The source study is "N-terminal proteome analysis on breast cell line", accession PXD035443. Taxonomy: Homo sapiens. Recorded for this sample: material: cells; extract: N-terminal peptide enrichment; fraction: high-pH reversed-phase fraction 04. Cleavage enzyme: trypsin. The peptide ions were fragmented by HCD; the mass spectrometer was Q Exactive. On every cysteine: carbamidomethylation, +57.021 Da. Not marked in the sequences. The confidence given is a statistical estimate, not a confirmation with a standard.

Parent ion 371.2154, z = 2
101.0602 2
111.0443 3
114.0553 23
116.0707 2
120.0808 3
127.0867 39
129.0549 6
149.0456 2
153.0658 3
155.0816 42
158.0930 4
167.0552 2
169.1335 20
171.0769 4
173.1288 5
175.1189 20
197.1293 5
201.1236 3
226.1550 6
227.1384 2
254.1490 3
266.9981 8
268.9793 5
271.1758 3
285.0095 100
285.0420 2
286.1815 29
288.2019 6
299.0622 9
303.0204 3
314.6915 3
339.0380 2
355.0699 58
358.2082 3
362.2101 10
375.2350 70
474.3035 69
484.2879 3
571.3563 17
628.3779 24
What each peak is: {"y1": 175.1189, "y2": 288.2019, "y3": 375.2350, "y4": 474.3035, "y5": 571.3563, "y5(2+)": 286.1815, "y6": 628.3779, "y6(2+)": 314.6915, "b1": 114.0553, "b2": 171.0769, "y1-NH3": 158.0930, "y2-NH3": 271.1758, "y3-NH3": 358.2082, "b2-H2O": 153.0658, "precursor-H2O(2+)": 362.2101, "internal GP-CO": 127.0867, "internal GP": 155.0816, "internal PV-CO": 169.1335, "internal SL-CO": 173.1288, "internal PV": 197.1293, "internal SL": 201.1236, "internal GPV": 254.1490}
Sequence: (+42.01)-AGPVSLR [confident]
Molecular formula: C32H56N10O10
Monoisotopic mass: 740.4181 Da
Share of listed intensity explained: 65%
Protein match: Nonsense-mediated mRNA decay factor SMG8 (SMG8, Q8ND04)
Location: 2-8
Protein's organism: Homo sapiens
Precursor neutral mass: 740.416 Da